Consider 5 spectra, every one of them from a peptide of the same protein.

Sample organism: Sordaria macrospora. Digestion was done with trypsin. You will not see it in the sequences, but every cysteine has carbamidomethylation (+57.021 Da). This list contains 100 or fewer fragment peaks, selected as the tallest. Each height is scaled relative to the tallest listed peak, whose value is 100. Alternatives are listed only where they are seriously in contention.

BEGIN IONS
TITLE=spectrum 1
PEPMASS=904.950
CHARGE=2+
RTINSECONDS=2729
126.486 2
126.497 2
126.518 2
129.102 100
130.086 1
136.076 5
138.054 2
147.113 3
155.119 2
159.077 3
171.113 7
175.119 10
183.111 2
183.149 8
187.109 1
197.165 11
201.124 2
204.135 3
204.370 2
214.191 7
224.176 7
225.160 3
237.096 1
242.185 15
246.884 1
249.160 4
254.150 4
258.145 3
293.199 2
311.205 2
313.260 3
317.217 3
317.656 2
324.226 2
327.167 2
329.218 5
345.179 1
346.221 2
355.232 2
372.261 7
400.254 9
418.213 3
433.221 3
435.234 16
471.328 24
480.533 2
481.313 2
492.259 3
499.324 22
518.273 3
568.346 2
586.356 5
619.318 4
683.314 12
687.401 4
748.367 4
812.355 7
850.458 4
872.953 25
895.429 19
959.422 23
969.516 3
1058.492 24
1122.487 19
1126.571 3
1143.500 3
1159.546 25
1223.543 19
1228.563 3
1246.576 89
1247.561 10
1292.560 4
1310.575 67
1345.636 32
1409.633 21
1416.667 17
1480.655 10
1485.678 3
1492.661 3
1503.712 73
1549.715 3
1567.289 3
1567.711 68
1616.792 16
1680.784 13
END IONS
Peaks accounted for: 175.12 [y1], 435.23 [y3], 683.31 [y5], 812.36 [y6], 959.42 [y7], 1122.49 [y8], 1223.54 [y9], 1310.58 [y10], 1409.63 [y11], 1480.66 [y12], 1567.71 [y13], 1680.78 [y14], 242.19 [b2], 329.22 [b3], 400.25 [b4], 499.32 [b5], 586.36 [b6], 687.40 [b7], 850.46 [b8], 1126.57 [b10], 418.21 [y3-NH3], 518.27 [y4-CH4SO], 619.32 [y5-CH4SO], 895.43 [y7-CH4SO], 1058.49 [y8-CH4SO], 1246.58 [y10-CH4SO], 1292.56 [y10-H2O], 1345.64 [y11-CH4SO], 1416.67 [y12-CH4SO], 1503.71 [y13-CH4SO], 1549.72 [y13-H2O], 1616.79 [y14-CH4SO], 224.18 [b2-H2O], 225.16 [b2-NH3], 311.21 [b3-H2O], 481.31 [b5-H2O], 568.35 [b6-H2O], 214.19 [a2], 372.26 [a4], 471.33 [a5], 159.08 [internal SA], 171.11 [internal AV], 183.11 [internal IS-H2O], 187.11 [internal VS], 201.12 [internal IS], 258.15 [internal SAV], 136.08 [imm. Y]
Candidates:
  KISAVSTYFETM[Oxidation]PYR - near certain, 99%

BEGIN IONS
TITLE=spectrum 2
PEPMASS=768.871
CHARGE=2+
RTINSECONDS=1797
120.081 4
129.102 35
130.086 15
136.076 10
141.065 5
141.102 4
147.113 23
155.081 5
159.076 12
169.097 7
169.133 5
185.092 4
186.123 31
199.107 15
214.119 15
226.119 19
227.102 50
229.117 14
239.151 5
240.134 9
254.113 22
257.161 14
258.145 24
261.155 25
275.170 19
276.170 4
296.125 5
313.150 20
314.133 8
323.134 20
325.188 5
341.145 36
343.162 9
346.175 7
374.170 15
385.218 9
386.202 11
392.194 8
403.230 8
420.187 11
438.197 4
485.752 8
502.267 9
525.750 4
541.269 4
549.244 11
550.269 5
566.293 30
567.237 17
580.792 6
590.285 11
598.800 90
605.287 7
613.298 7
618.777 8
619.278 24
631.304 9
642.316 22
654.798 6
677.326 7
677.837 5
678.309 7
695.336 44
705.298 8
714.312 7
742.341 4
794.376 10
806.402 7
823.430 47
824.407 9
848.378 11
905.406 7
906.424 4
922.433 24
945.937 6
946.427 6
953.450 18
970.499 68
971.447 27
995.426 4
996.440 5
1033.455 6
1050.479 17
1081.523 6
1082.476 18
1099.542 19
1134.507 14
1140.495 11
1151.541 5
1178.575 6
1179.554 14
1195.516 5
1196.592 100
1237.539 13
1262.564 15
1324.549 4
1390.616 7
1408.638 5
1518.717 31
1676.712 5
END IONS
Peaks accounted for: 147.11 [y1], 275.17 [y2], 403.23 [y3], 566.29 [y4], 695.34 [y5], 823.43 [y6], 970.50 [y7], 485.75 [y7²⁺], 1099.54 [y8], 550.27 [y8²⁺], 1196.59 [y9], 598.80 [y9²⁺], 642.32 [y10²⁺], 677.84 [y11²⁺], 254.11 [b3], 341.15 [b4], 438.20 [b5], 567.24 [b6], 714.31 [b7], 971.45 [b9], 1134.51 [b10], 1262.56 [b11], 1390.62 [b12], 129.10 [y1-H2O], 130.09 [y1-NH3], 257.16 [y2-H2O], 258.15 [y2-NH3], 385.22 [y3-H2O], 386.20 [y3-NH3], 677.33 [y5-H2O], 678.31 [y5-NH3], 806.40 [y6-NH3], 1081.52 [y8-H2O], 541.27 [y8-H2O²⁺], 1178.58 [y9-H2O], 590.29 [y9-NH3²⁺], 323.13 [b4-H2O], 420.19 [b5-H2O], 155.08 [a2], 226.12 [a3], 313.15 [a4], 141.07 [internal AS-H2O], 159.08 [internal AS], 185.09 [internal SP], 199.11 [internal PE-CO], 227.10 [internal PE], 276.17 [internal FK], 296.13 [internal SPE-H2O], 314.13 [internal SPE], 374.17 [internal PEF], 502.27 [internal PEFK], 631.30 [internal PEFKE], 794.38 [internal PEFKEY], 120.08 [imm. F], 136.08 [imm. Y]
Candidates:
  [Gln->pyro-Glu]-QAASPEFKEYQQK - near certain, 99%

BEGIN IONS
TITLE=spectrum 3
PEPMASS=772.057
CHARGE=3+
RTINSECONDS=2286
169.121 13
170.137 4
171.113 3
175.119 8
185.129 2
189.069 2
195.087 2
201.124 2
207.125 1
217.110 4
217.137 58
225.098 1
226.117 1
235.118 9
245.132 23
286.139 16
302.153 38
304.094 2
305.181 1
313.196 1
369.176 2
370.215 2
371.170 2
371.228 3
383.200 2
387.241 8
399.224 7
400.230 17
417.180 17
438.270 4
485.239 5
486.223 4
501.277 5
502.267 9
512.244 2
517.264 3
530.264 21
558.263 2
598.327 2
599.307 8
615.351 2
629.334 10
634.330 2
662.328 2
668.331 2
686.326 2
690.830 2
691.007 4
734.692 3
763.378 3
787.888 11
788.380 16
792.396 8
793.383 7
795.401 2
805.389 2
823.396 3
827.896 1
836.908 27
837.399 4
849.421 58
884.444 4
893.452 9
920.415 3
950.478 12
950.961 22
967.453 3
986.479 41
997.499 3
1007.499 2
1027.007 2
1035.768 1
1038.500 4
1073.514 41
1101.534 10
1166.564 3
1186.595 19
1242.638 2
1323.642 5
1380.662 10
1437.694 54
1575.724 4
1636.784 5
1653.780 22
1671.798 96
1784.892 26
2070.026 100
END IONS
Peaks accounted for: 175.12 [y1], 400.23 [y3], 501.28 [y4], 629.33 [y5], 792.40 [y6], 849.42 [y7], 986.48 [y8], 1073.51 [y9], 1186.60 [y10], 1323.64 [y11], 662.33 [y11²⁺], 1380.66 [y12], 1437.69 [y13], 787.89 [y14²⁺], 1671.80 [y15], 1784.89 [y16], 2070.03 [y19], 245.13 [b2], 302.15 [b3], 530.26 [b5], 383.20 [y3-NH3], 1653.78 [y15-H2O], 827.90 [y15-NH3²⁺], 884.44 [y16-NH3²⁺], 1027.01 [y19-NH3²⁺], 997.50 [b19-H2O²⁺], 217.14 [a2], 502.27 [a5], 171.11 [internal GL], 189.07 [internal MG], 195.09 [internal HG], 201.12 [internal LS], 207.13 [internal PH-CO], 225.10 [internal SH], 226.12 [internal PQ], 235.12 [internal PH], 286.14 [internal GLD], 399.22 [internal GLDL], 417.18 [internal MGLD], 486.22 [internal PHGGH], 599.31 [internal PHGGHL]
Candidates:
  LMGLDLPHGGHLSHGYQTPQR - near certain, 99%

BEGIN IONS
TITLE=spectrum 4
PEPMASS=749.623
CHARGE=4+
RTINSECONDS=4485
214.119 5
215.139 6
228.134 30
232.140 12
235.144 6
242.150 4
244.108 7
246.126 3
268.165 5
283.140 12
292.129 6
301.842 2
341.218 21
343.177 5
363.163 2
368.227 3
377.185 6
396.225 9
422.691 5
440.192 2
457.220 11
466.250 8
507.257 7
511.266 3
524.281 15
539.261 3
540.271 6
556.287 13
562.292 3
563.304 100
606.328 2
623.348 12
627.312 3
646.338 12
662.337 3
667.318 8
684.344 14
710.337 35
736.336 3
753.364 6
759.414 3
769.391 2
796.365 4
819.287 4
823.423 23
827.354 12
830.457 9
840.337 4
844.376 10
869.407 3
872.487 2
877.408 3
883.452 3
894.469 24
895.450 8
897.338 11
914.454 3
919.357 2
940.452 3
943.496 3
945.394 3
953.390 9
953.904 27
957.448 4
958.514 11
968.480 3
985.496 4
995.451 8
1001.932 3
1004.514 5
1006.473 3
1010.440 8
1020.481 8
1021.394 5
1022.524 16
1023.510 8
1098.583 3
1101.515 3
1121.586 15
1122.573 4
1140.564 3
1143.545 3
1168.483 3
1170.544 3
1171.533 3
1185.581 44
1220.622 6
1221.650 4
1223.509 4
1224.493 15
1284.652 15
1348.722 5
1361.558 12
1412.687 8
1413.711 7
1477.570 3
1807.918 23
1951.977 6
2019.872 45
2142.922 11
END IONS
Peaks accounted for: 232.14 [y2], 466.25 [y4], 563.30 [y5], 710.34 [y6], 823.42 [y7], 894.47 [y8], 1022.52 [y9], 1185.58 [y10], 1284.65 [y11], 1412.69 [y12], 1807.92 [y16], 1951.98 [y18], 244.11 [b2], 343.18 [b3], 457.22 [b4], 556.29 [b5], 684.34 [b6], 844.38 [b7], 957.45 [b8], 1101.52 [b10], 646.34 [y6-CH4SO], 830.46 [y8-CH4SO], 958.51 [y9-CH4SO], 1121.59 [y10-CH4SO], 440.19 [b4-NH3], 539.26 [b5-NH3], 667.32 [b6-NH3], 827.35 [b7-NH3], 1170.54 [b11-H2O], 1171.53 [b11-NH3], 214.12 [internal VN], 228.13 [internal VQ], 242.15 [internal LQ], 283.14 [internal PAN], 292.13 [internal YQ], 341.22 [internal LQV], 363.16 [internal YQA], 396.23 [internal PANL], 524.28 [internal PANLQ], 623.35 [internal PANLQV]
Candidates:
  WGVNVQCLSGSPANLQVYQAIM[Oxidation]PPHGR - near certain, 99%

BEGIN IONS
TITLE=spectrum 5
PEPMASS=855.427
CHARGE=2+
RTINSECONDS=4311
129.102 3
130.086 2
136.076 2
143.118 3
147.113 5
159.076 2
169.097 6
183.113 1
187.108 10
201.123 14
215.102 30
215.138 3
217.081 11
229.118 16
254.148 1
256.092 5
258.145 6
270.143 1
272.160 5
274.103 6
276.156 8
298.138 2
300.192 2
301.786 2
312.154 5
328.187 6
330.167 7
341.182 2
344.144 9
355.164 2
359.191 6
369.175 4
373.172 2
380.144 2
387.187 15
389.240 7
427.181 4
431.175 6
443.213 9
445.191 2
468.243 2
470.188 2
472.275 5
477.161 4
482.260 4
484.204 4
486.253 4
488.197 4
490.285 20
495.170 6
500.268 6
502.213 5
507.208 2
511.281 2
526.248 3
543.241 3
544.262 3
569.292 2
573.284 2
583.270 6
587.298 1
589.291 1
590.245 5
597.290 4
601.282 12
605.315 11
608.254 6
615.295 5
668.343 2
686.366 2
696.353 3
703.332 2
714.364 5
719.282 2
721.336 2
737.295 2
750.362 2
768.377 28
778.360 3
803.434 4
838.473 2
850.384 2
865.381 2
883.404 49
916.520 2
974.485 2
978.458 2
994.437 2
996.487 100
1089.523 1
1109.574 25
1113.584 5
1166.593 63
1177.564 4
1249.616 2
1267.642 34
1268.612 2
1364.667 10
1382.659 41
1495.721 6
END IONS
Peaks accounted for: 147.11 [y1], 276.16 [y2], 389.24 [y3], 490.29 [y4], 605.32 [y5], 768.38 [y6], 883.40 [y7], 996.49 [y8], 1109.57 [y9], 1166.59 [y10], 1267.64 [y11], 1382.66 [y12], 215.10 [b2], 328.19 [b3], 443.21 [b4], 544.26 [b5], 601.28 [b6], 714.36 [b7], 129.10 [y1-H2O], 130.09 [y1-NH3], 258.15 [y2-H2O], 472.28 [y4-H2O], 587.30 [y5-H2O], 750.36 [y6-H2O], 1364.67 [y12-H2O], 526.25 [b5-H2O], 583.27 [b6-H2O], 696.35 [b7-H2O], 187.11 [a2], 300.19 [a3], 573.28 [a6], 686.37 [a7], 159.08 [internal TG], 201.12 [internal DI-CO], 215.14 [internal TL], 217.08 [internal DT], 229.12 [internal DI], 254.15 [internal TGI-H2O], 256.09 [internal DTG-H2O], 272.16 [internal TGI], 274.10 [internal DTG], 312.15 [internal IDT-H2O], 330.17 [internal IDT], 344.14 [internal DID], 380.14 [internal YDT], 387.19 [internal IDTG], 445.19 [internal DIDT], 495.17 [internal DYDT], 507.21 [internal IDYD], 136.08 [imm. Y]
Candidates:
  VDIDTGIIDYDTLEK - near certain, 99%

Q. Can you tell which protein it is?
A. Serine hydroxymethyltransferase (SMACR_03713, A0A8S9A4H1).

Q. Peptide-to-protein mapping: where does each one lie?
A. WGVNVQCLSGSPANLQVYQAIMPPHGR (183-209), LMGLDLPHGGHLSHGYQTPQR (210-230), KISAVSTYFETMPYR (231-245), VDIDTGIIDYDTLEK (246-260), QAASPEFKEYQQK (390-402).

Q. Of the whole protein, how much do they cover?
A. Covered: 91 of 560 residues = 16%.